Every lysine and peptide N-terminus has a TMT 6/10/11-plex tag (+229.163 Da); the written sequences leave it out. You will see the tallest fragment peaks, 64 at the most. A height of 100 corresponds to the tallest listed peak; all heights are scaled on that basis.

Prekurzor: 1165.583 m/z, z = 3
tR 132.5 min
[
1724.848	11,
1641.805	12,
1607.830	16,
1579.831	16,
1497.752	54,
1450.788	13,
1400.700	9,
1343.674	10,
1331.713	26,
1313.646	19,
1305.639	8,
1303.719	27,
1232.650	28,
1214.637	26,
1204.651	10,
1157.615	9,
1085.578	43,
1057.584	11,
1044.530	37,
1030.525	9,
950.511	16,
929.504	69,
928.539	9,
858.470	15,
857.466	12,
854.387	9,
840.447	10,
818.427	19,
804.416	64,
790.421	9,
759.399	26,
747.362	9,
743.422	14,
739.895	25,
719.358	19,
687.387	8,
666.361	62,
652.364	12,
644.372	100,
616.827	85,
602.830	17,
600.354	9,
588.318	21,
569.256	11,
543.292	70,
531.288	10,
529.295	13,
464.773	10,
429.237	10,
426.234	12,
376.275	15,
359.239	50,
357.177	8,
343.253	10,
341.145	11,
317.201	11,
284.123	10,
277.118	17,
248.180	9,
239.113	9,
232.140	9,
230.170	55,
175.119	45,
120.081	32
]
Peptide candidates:
  REVENVEFVFEVM[Oxidation]GSPGEGIDAVDLGDALR 99%
Modifications: oxidation on M13
Elemental formula: C149[13C]4H241N38[15N]O52S
Bonds covered: 21 of 29
Measured neutral mass: 3493.727 Da
Order taken from the database: R1-E4, V6-E7, V12-M13, G14-S15, G26-D27, A28-L29
Peaks accounted for:
m/z 120.08: imm(F)
m/z 175.12: y1
m/z 230.17: cleaved tag
m/z 277.12: int. EF
m/z 284.12: int. PGE
m/z 341.15: int. PGEG
m/z 357.18: int. GEGI
m/z 359.24: y3
m/z 429.24: b5++
m/z 531.29: y5
m/z 543.29: b7++
m/z 569.26: int. PGEGID
m/z 616.83: b8++
m/z 644.37: y6
m/z 666.36: b9++
m/z 739.90: b10++
m/z 743.42: b4
m/z 759.40: y7
m/z 804.42: b11++
m/z 840.45: b5-NH3
m/z 857.47: b5
m/z 858.47: y8
m/z 929.50: y9
m/z 1044.53: y10
m/z 1057.58: a7
m/z 1085.58: b7
m/z 1157.62: y11
m/z 1204.65: a8
m/z 1214.64: y12
m/z 1232.65: b8
m/z 1303.72: a9
m/z 1331.71: b9
m/z 1343.67: y13
m/z 1400.70: y14
m/z 1497.75: y15
m/z 1579.83: a11
m/z 1607.83: b11
m/z 1641.81: y17
m/z 1724.85: y18-CH4SO

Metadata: This one is from Drosophila melanogaster. Digest: trypsin. Spectra were acquired by HCD fragmentation; the instrument was Orbitrap Fusion.